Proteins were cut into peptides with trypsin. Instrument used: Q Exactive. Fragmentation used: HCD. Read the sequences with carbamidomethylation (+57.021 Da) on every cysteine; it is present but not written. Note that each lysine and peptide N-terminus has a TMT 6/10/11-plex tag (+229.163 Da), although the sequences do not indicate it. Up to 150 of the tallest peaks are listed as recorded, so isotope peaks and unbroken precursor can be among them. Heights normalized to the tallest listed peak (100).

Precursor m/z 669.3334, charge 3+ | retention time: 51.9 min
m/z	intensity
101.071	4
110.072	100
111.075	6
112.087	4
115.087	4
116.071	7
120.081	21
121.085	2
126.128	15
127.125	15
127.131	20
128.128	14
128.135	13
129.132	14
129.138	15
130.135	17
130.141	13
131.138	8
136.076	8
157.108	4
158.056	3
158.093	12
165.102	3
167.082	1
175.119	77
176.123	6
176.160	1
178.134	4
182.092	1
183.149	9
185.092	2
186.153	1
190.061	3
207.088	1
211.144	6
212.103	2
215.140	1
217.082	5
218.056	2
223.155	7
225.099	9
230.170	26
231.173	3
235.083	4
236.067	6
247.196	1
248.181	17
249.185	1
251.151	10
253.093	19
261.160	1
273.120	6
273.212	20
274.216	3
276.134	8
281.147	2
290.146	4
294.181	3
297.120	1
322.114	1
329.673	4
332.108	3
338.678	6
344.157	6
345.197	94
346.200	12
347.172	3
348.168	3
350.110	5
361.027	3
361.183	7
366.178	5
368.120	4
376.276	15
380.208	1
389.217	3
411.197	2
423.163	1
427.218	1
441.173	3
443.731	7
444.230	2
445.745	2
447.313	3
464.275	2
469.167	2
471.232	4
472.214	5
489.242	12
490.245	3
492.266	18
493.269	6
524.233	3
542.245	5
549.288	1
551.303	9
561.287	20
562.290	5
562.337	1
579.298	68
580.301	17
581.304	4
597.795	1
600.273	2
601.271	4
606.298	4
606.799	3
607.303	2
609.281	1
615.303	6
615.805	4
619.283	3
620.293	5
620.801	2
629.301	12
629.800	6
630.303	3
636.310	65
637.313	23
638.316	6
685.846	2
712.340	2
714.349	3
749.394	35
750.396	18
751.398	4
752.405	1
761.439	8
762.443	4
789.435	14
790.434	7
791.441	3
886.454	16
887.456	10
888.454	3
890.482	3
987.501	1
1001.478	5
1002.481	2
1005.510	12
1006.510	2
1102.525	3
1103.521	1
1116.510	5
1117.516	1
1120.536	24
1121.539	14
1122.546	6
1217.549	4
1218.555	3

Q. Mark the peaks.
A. 101.07 imm Q, 110.07 imm H, 111.08 imm H isotope, 112.09 imm R-NH3, 120.08 imm F, 121.09 imm F isotope, 126.13 tag reporter, 127.13 tag reporter, 127.13 tag reporter, 128.13 tag reporter, 128.14 tag reporter, 129.13 tag reporter, 129.14 tag reporter, 130.14 tag reporter, 130.14 tag reporter, 131.14 tag reporter, 157.11 y1-H2O, 158.09 y1-NH3, 167.08 int(SP-H2O), 175.12 y1, 176.12 y1 isotope, 183.15 int(PL-CO), 185.09 int(SP), 211.14 int(PL), 215.14 int(LT), 217.08 int(TD), 223.16 int(HL-CO), 225.10 int(DH-CO), 230.17 intact tag, 231.17 intact tag isotope, 251.15 int(HL), 253.09 int(DH), 261.16 int(LF), 273.12 y2-NH3, 276.13 int(FQ), 290.15 y2, 332.11 int(TDD), 344.16 y3-NH3, 345.20 b1, 346.20 b1 isotope, 347.17 int(FQA), 361.18 y3, 366.18 int(DHL), 368.12 int(DDH), 389.22 int(LFQ), 427.22 int(PLTD), 443.73 y7++, 444.23 y7++ isotope, 464.28 a2, 469.17 int(TDDH), 471.23 y4-H2O, 472.21 y4-NH3, 489.24 y4, 490.25 y4 isotope, 492.27 b2, 493.27 b2 isotope, 542.25 int(PLTDD), 551.30 a3, 561.29 b3-H2O, 562.29 b3-H2O isotope, 579.30 b3, 580.30 b3 isotope, 581.30 b3 2nd isotope, 600.27 y10-H2O++, 609.28 y10++, 619.28 y5-NH3, 620.29 b9-H2O++, 620.80 b9-H2O++ isotope, 629.30 b9++, 629.80 b9++ isotope, 630.30 b9++ 2nd isotope, 636.31 y5, 637.31 y5 isotope, 638.32 y5 2nd isotope, 685.85 b10++, 714.35 y12++, 749.39 y6, 750.40 y6 isotope, 751.40 y6 2nd isotope, 752.41 y6 3rd isotope, 761.44 a5, 762.44 a5 isotope, 789.44 b5, 790.43 b5 isotope, 791.44 b5 2nd isotope, 886.45 y7, 887.46 y7 isotope, 888.45 y7 2nd isotope, 890.48 b6, 987.50 b7-H2O, 1001.48 y8, 1002.48 y8 isotope, 1005.51 b7, 1006.51 b7 isotope, 1102.53 b8-H2O, 1103.52 b8-H2O isotope, 1116.51 y9, 1117.52 y9 isotope, 1120.54 b8, 1121.54 b8 isotope, 1122.55 b8 2nd isotope, 1217.55 y10, 1218.56 y10 isotope

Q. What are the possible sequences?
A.
1. N[Deamidated]FSPLTDDHLFQADR: secure

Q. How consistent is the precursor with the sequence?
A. Theoretical m/z = 669.3321, thus error = +2.0 ppm.

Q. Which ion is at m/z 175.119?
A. m/z 175.119 is y1: the last residue (R), charge 1+.

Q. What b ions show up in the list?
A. b1, b2, b3, b5, b6, b7, b8, b9 and b10.

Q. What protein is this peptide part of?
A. Protein phosphatase 1 regulatory subunit 3A (Ppp1r3a, Q99MR9), residues 597 to 611.